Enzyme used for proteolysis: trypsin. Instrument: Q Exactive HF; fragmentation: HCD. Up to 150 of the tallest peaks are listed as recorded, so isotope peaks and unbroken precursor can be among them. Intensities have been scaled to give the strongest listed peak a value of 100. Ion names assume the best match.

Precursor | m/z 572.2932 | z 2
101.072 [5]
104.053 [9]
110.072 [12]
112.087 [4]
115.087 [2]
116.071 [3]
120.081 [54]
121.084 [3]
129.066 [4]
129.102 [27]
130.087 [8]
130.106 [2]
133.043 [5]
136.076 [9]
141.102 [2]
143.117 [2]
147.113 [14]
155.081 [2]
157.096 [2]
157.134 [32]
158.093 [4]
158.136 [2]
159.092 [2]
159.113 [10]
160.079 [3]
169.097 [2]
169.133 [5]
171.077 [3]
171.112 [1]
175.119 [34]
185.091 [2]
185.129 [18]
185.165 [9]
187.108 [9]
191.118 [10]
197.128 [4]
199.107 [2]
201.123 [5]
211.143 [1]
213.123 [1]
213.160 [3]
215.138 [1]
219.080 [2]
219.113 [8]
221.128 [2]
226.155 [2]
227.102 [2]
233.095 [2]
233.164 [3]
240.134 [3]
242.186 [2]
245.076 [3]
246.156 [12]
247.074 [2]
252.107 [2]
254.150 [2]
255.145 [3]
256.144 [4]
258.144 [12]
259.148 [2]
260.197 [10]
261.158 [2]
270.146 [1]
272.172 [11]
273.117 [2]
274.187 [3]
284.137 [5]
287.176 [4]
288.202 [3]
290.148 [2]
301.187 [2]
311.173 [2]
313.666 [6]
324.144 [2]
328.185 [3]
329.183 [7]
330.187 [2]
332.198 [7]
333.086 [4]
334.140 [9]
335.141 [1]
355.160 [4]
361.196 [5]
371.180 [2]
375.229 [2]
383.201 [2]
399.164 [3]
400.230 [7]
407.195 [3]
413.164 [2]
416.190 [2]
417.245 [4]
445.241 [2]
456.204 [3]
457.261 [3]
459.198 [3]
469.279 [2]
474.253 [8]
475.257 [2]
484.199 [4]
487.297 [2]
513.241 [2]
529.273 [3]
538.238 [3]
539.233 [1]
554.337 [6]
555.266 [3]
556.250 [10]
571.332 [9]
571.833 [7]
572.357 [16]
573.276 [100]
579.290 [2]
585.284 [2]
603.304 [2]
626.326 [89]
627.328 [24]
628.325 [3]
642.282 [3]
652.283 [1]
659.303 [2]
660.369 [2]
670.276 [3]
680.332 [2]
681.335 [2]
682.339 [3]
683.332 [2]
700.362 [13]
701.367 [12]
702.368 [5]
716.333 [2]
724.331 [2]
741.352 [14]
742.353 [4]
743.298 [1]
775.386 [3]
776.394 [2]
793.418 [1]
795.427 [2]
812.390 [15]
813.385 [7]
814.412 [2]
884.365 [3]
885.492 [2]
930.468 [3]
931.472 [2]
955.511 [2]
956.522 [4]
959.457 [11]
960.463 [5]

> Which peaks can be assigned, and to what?
175.119 [y1], 272.172 [y2], 400.230 [y3], 529.273 [y4], 626.326 [y5], 313.666 [y5^2], 741.352 [y6], 371.180 [y6^2], 812.390 [y7], 959.457 [y8], 185.129 [b2], 332.198 [b3], 158.093 [y1-NH3], 255.145 [y2-NH3], 383.201 [y3-NH3], 724.331 [y6-NH3], 157.134 [a2], 191.118 [internal FA-CO], 199.107 [internal PE-CO], 219.113 [internal FA], 227.102 [internal PE], 233.164 [internal LF-CO], 261.158 [internal LF], 334.140 [internal FAD], 355.160 [internal PEQ], 413.164 [internal ADPE], 101.072 [Q immonium], 112.087 [R-NH3 immonium], 120.081 [F immonium], 121.084 [F immonium iso1], 158.136 [a2 iso1], 335.141 [internal FAD iso1], 627.328 [y5 iso1], 742.353 [y6 iso1], 960.463 [y8 iso1]

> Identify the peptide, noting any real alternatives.
ALFADPEQPR
Estimated probability: 99%

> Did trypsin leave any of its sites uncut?
Zero missed sites.